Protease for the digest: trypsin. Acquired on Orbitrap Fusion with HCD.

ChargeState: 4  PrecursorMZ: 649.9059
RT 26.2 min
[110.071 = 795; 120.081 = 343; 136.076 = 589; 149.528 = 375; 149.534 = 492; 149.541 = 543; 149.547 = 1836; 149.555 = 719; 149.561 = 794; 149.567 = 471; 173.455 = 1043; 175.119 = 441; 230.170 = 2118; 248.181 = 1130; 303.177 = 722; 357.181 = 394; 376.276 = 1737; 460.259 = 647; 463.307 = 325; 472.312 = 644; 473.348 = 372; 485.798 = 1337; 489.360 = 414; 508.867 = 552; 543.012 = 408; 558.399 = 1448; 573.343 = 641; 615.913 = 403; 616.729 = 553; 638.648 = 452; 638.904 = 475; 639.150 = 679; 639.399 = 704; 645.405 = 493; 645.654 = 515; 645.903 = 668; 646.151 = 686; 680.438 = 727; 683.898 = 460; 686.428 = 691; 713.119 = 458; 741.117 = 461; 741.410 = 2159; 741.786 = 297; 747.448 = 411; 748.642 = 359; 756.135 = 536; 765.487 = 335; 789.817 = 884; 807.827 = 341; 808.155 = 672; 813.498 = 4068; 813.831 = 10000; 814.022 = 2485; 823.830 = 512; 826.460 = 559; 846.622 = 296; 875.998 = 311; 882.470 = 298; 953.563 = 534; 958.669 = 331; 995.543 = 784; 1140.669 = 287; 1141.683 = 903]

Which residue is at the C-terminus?
Lysine [K].

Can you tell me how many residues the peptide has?
A total of 17 residues.

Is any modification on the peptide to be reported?
Yes. The peptide carries the following: a TMT 6/10/11-plex tag on the N-terminus, a TMT 6/10/11-plex tag on K16 and a TMT 6/10/11-plex tag on K17.

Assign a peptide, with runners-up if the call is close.
(tmt)-TELLQRPGIEDVAVLK(tmt)K(tmt)
Certainty: almost certain, 99%
Other contenders: none

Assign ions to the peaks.
376.276 is y1+; 846.622 is y3+; 473.348 is y4++; 508.867 is y5++; 558.399 is y6++; 615.913 is y7++; 680.438 is y8++; 765.487 is y10++; 814.022 is y11++; 543.012 is y11+++; 713.119 is y15+++; 756.135 is y16+++; 460.259 is b2+; 573.343 is b3+; 686.428 is b4+; 485.798 is b6++; 683.898 is b10++; 741.410 is b11++; 826.460 is b13++; 875.998 is b14++; 741.117 is b16+++; 953.563 is b6-NH3+; 645.405 is prec-H2O++++; 645.654 is prec-NH3++++; 230.170 is whole tag; 645.903 is prec-NH3++++ isotope; 646.151 is prec-NH3++++ 2nd isotope

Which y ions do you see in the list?
y1, y3, y4, y5, y6, y7, y8, y10, y11, y15 and y16.